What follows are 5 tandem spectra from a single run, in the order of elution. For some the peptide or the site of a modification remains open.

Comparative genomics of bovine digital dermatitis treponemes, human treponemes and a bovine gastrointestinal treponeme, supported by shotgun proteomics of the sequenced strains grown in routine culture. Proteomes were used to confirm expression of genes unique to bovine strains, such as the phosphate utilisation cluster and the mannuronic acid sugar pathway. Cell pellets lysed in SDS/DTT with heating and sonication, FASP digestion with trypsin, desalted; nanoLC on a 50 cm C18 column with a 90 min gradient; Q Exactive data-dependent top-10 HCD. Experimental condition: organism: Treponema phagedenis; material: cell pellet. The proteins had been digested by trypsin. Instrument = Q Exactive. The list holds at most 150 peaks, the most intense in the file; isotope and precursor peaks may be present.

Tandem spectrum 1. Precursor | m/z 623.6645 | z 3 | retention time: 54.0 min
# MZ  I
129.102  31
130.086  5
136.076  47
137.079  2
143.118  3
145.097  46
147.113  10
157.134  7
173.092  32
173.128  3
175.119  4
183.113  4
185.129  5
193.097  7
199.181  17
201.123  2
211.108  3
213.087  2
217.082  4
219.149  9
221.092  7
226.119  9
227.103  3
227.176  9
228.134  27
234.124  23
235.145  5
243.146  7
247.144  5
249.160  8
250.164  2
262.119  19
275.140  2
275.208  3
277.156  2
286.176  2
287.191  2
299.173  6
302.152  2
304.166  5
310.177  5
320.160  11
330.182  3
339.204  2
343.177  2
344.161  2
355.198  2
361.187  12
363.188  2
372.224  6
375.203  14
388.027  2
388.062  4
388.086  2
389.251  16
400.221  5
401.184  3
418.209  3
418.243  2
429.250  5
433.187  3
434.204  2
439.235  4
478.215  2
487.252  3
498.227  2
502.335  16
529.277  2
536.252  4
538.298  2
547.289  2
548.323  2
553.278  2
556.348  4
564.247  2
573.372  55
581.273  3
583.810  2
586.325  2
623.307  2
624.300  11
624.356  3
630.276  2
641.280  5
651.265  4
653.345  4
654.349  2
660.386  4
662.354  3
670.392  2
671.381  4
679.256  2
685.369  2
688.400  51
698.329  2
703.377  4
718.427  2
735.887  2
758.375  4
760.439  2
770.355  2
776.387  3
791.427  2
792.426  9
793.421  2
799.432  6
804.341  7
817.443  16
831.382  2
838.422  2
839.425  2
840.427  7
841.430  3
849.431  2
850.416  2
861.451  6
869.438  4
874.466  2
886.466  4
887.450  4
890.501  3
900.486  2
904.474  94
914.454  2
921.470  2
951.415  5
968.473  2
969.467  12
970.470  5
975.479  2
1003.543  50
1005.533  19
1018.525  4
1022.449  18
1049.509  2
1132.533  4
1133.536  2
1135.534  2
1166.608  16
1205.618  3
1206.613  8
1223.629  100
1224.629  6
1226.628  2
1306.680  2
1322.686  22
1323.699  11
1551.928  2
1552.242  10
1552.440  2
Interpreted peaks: 147.11 is y1 +K | 275.21 is y2 +K | 389.25 is y3 +N | 502.34 is y4 +L | 573.37 is y5 +A | 287.19 is y5++ | 688.40 is y6 +N[Deamidated] | 817.44 is y7 +E | 904.47 is y8 +S | 1003.54 is y9 +V | 1166.61 is y10 +Y | 583.81 is y10++ | 1223.63 is y11 +G | 1322.69 is y12 +V | 173.09 is b2 +TA | 286.18 is b3 +I | 400.22 is b4 +N | 547.29 is b5 +F | 703.38 is b7 +VG | 129.10 is y1-H2O | 130.09 is y1-NH3 | 372.22 is y3-NH3 | 556.35 is y5-NH3 | 799.43 is y7-H2O | 886.47 is y8-H2O | 887.45 is y8-NH3 | 1205.62 is y11-H2O | 529.28 is b5-H2O | 685.37 is b7-H2O | 145.10 is a2 | 157.13 is internal AI-CO | 185.13 is internal AI | 193.10 is internal GY-CO | 217.08 is internal SE | 219.15 is internal FV-CO | 221.09 is internal GY | 228.13 is internal IN | 234.12 is internal NF-CO | 243.15 is internal NK | 247.14 is internal FV | 262.12 is internal NF | 299.17 is internal AIN | 304.17 is internal FVG | 320.16 is internal VGY | 361.19 is internal NFV | 375.20 is internal INF | 418.21 is internal NFVG | 136.08 is imm Y | 137.08 is imm Y 13C | 1224.63 is y11 13C | 1323.70 is y12 13C
Possible peptides: {"TAINFVGYVSEN[Deamidated]ALNKK": 0.99}
Measured neutral mass: 1867.972 Da

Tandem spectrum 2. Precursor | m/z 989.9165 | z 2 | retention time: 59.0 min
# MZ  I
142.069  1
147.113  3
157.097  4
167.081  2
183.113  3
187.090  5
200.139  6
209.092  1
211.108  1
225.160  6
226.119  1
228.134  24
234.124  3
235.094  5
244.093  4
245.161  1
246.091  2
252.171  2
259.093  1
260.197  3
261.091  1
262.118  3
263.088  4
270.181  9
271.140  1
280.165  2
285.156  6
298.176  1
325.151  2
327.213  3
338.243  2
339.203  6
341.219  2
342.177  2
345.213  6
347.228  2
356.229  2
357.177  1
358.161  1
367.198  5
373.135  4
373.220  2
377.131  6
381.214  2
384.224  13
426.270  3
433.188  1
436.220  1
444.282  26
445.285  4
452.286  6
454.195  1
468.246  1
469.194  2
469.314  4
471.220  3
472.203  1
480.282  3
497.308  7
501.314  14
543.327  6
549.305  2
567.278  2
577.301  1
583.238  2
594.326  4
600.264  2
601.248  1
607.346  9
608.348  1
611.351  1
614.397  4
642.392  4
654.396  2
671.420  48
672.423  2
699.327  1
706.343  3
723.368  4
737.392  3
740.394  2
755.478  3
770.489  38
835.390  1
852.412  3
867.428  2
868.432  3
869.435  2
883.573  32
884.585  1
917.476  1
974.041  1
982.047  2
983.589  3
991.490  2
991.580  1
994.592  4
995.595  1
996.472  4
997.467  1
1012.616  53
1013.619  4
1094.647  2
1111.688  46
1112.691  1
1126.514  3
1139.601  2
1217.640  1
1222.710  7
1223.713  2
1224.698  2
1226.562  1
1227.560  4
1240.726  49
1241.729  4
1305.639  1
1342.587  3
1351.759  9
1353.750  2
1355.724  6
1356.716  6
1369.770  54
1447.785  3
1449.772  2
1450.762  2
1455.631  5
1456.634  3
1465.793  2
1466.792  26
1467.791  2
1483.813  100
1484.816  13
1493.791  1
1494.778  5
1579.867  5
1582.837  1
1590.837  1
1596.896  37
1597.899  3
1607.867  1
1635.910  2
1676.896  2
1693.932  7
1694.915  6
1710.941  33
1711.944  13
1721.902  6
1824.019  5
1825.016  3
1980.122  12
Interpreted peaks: 147.11 is y1 +K | 260.20 is y2 +L | 347.23 is y3 +S | 444.28 is y4 +P | 607.35 is y5 +Y | 867.43 is y7 +ME | 996.47 is y8 +E | 1226.56 is y10 +TE | 1455.63 is y12 +ND | 263.09 is b2 +MM | 377.13 is b3 +N | 426.27 is y4-H2O | 235.09 is a2 | 445.29 is y4 13C | 608.35 is y5 13C | 997.47 is y8 13C | 1456.63 is y12 13C
Possible peptides: {"MMNFNDTEEMEYPSLK": 0.90}
Measured neutral mass: 1977.818 Da

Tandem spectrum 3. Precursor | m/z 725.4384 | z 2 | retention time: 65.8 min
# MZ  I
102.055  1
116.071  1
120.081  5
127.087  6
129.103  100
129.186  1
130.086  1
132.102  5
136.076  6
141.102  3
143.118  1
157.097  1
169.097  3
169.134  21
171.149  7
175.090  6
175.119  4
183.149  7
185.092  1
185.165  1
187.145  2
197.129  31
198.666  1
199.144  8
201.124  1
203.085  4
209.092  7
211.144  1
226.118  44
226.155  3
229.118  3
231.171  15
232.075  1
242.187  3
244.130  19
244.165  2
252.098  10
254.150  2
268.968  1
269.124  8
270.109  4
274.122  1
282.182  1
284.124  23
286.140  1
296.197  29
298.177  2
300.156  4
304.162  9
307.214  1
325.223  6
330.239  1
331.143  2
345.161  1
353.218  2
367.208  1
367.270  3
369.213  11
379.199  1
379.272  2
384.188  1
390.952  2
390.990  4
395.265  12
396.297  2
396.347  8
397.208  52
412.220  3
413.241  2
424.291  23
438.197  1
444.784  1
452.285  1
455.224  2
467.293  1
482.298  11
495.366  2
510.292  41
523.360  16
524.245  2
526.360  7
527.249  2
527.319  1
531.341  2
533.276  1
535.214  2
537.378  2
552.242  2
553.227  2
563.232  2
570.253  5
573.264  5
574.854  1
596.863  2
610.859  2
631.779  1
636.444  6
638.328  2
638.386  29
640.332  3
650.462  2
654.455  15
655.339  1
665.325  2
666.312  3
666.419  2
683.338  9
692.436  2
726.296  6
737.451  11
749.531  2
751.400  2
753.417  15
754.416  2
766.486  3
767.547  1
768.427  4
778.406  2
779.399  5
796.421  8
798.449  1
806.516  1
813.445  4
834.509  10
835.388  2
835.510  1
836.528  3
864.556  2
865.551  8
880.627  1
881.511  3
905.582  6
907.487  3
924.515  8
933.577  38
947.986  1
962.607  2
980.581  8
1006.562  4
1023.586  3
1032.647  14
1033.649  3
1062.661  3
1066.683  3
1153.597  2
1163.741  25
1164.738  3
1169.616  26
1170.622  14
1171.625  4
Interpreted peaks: 132.10 is y1 +I | 231.17 is y2 +V | 330.24 is y3 +V | 526.36 is y5 +PV | 654.46 is y6 +K | 767.55 is y7 +I | 880.63 is y8 +L | 1066.68 is y10 +AD | 1163.74 is y11 +P | 384.19 is b3 +[Carbamyl]-DKP | 455.22 is b4 +A | 570.25 is b5 +D | 683.34 is b6 +L | 796.42 is b7 +I | 924.52 is b8 +K | 269.12 is b2-H2O | 270.11 is b2-NH3 | 438.20 is b4-NH3 | 552.24 is b5-H2O | 553.23 is b5-NH3 | 665.33 is b6-H2O | 666.31 is b6-NH3 | 778.41 is b7-H2O | 779.40 is b7-NH3 | 907.49 is b8-NH3 | 655.34 is a6 | 768.43 is a7 | 1164.74 is y11 13C
Possible peptides: {"[Carbamyl]-DKPADLIKPVVVI": 0.35}
Measured neutral mass: 1448.862 Da

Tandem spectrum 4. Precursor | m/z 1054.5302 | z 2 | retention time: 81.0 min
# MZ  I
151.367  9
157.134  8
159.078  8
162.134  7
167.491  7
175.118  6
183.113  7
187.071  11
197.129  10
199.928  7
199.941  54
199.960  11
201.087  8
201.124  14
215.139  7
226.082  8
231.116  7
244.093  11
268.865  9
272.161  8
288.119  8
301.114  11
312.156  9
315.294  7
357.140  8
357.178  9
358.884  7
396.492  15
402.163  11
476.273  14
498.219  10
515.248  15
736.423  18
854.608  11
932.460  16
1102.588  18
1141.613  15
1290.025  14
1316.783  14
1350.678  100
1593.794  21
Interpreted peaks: 476.27 is y4 | 736.42 is y6 +FL | 1350.68 is y12 | 159.08 is b2 +TG | 288.12 is b3 +E | 402.16 is b4 +N | 515.25 is b5 +I | 498.22 is b5-NH3 | 301.11 is internal GEN | 357.18 is internal ENI
Possible peptides: {"TGENIELGEEAEVFLTDLK isolated at M+1": 0.90}
Measured neutral mass: 2107.046 Da (M+1 peak)

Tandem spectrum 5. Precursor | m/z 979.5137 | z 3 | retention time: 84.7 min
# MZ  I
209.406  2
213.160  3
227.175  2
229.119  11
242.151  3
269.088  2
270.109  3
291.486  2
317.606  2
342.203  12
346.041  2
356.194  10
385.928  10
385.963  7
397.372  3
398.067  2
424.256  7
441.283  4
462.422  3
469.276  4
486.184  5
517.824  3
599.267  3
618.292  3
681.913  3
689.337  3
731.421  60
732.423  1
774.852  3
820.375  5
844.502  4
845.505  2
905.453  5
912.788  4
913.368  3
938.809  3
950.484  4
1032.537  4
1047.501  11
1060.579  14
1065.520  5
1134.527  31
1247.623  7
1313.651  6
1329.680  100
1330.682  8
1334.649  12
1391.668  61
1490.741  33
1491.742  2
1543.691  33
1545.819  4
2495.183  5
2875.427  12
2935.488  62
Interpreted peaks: 731.42 is y7 | 844.50 is y8 +I | 1060.58 is y10 +SE | 1329.68 is y13 +PGD | 229.12 is b2 +DI | 342.20 is b3 +L | 1032.54 is b9 | 270.11 is internal PGD | 486.18 is internal PGDSE | 599.27 is internal PGDSEI | 732.42 is y7 13C | 845.51 is y8 13C | 1330.68 is y13 13C
Possible peptides: {"DILIQTNYANVTFIPGDSEIPGFAALR isolated at M+1": 0.85}
Measured neutral mass: 2935.519 Da (M+1 peak)